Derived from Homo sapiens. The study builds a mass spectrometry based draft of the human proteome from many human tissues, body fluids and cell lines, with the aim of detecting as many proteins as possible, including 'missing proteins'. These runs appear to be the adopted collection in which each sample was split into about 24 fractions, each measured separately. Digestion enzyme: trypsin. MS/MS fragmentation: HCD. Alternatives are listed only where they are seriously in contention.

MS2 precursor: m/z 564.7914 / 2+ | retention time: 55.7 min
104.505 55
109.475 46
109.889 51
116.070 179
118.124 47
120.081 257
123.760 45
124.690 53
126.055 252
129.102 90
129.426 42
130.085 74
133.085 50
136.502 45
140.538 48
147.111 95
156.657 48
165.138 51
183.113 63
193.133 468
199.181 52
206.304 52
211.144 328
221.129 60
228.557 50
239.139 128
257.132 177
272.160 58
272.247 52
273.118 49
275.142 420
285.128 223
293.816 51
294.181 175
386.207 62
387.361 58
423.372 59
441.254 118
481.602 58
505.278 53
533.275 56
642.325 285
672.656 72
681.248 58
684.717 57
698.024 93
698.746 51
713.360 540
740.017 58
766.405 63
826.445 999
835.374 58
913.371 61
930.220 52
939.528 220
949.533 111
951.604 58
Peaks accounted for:
m/z 147.111: y1
m/z 294.181: y2
m/z 441.254: y3
m/z 642.325: y5
m/z 713.360: y6
m/z 826.445: y7
m/z 939.528: y8
m/z 129.102: y1-H2O
m/z 130.085: y1-NH3
m/z 239.139: b2-CH4SO
m/z 285.128: b2-H2O
m/z 275.142: a2
m/z 272.160: internal LAS
m/z 273.118: internal ASN
m/z 120.081: immonium F
Proposed sequence: [Acetyl]-M[Oxidation]ILASNFFK
Confidence: near certain, 99%
Modifications: acetylation on the N-terminus and oxidation on M1
Molecular formula: C53H81N11O14S
Calculated mass: 1127.5685 Da
Bonds covered: 7 of 8
Protein: Cytosolic 10-formyltetrahydrofolate dehydrogenase (ALDH1L1, O75891)
Observed mass: 1127.568 Da